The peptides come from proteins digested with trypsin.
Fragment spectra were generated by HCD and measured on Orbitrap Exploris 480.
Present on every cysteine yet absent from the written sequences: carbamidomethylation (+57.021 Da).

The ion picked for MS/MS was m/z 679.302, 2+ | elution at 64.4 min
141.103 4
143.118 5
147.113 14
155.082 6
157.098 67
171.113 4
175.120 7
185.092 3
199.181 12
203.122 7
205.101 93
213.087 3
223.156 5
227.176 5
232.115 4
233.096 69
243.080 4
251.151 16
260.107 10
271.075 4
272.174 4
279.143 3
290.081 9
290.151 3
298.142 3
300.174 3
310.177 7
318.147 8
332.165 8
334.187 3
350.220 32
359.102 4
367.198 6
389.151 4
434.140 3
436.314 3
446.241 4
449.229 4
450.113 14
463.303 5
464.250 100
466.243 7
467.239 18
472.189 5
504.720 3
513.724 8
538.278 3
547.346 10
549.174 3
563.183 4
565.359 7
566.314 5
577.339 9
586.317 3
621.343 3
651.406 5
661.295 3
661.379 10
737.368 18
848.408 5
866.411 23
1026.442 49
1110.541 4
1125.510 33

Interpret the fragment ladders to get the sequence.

For precursor m/z 679.302 and charge 2+: neutral mass 1356.589 Da.

y-ion series, C-terminus onward, starting at 19.018 (water plus a proton):
y1 147.113: +128.095 = K
y2 310.177: +163.064 = Y
y3 367.198: +57.021 = G
y4 464.250: +97.052 = P
y5 577.339: +113.089 = L/I
y6 737.368: +160.029 = C(+57.02)
y7 866.411: +129.043 = E
y8 1026.442: +160.031 = C(+57.02)
y9 1125.510: +99.068 = V
From the final y ion to the full peptide (MH+): 232.09 = possibly M + T

b-ion series, N-terminus onward, starting at 1.007 (a proton):
b2 233.096: +232.089 = possibly M + T
b3 332.165: +99.069 = V

Result: [gap 232.089]VCECLPGYK, incomplete where a mass is shown. L = Leu or Ile.

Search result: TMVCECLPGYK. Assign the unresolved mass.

232.089 Da is TM, whose residues add up to 232.088.
Peptide mass: 1356.588 Da (calculated).

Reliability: 0.99
Peak labels:
147.113  y_1
155.082  internal-PG
205.101  a_2
233.096  b_2
260.107  internal-VC
290.081  internal-CE
310.177  y_2
318.147  internal-PGY
332.165  b_3
367.198  y_3
389.151  internal-VCE
446.241  y_4-H2O
450.113  internal-CEC
464.250  y_4
504.720  y_8-H2O^2
513.724  y_8^2
577.339  y_5
737.368  y_6
848.408  y_7-H2O
866.411  y_7
1026.442  y_8
1125.510  y_9